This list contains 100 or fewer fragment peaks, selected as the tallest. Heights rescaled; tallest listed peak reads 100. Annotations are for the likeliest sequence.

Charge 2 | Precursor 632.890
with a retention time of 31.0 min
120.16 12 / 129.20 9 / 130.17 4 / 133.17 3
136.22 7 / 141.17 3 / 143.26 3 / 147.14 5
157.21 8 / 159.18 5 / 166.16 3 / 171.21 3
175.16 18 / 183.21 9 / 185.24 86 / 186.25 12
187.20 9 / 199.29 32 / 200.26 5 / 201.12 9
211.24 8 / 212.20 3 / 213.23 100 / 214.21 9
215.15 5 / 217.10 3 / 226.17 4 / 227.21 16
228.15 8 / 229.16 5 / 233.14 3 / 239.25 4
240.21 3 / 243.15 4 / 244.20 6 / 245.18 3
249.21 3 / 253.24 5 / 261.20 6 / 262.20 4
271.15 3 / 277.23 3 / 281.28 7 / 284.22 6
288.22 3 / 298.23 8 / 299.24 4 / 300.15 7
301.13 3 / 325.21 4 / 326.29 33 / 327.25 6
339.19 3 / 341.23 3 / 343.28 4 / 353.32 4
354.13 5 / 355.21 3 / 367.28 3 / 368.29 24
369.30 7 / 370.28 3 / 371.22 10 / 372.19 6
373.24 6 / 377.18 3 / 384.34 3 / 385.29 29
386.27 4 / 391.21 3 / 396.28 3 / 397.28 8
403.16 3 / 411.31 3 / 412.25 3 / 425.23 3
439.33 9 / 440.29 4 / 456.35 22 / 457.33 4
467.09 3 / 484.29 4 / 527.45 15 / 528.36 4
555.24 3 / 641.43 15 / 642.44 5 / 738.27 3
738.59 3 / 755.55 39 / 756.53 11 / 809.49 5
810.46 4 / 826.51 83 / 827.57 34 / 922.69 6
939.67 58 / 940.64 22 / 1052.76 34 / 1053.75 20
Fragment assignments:
- y1, 175.16
- y2, 288.22
- y3, 385.29
- y4, 456.35
- y5, 527.45
- y6, 641.43
- y7, 755.55
- y8, 826.51
- y9, 939.67
- y10, 1052.76
- b2, 213.23
- b3, 326.29
- b7, 738.59
- y1-H2O, 157.21
- y3-H2O, 367.28
- y3-NH3, 368.29
- a2, 185.24
- a3, 298.23
- a4, 411.31
- b4 or y4-NH3, 439.33
- y3-NH3 M+1, 369.30
- y3 M+1, 386.27
- y4 M+1, 457.33
- y5 M+1, 528.36
- y6 M+1, 642.44
- y7 M+1, 756.53
- y8 M+1, 827.57
- y9 M+1, 940.64
- y10 M+1, 1053.75
Leading candidate: LVIIANNAAPLR, secure, 99%
PTMs: none
Molecular formula: C57H101N17O15
Calculated mass: 1263.7663 Da
Share of listed intensity explained: 65%
Bond coverage: 10 of 11
Organism: Apis mellifera
Residues whose order the peaks leave open: L1-V2

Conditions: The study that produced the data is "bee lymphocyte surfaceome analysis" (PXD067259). Taxon: Apis mellifera. Recorded for this sample: material: hemocytes; extract: cell-surface tryptic shaving peptides. Protease used: trypsin. The mass spectrometer used was Orbitrap Exploris 240, with HCD as the fragmentation method. Fragment masses are of low resolution, good to about 0.5 m/z.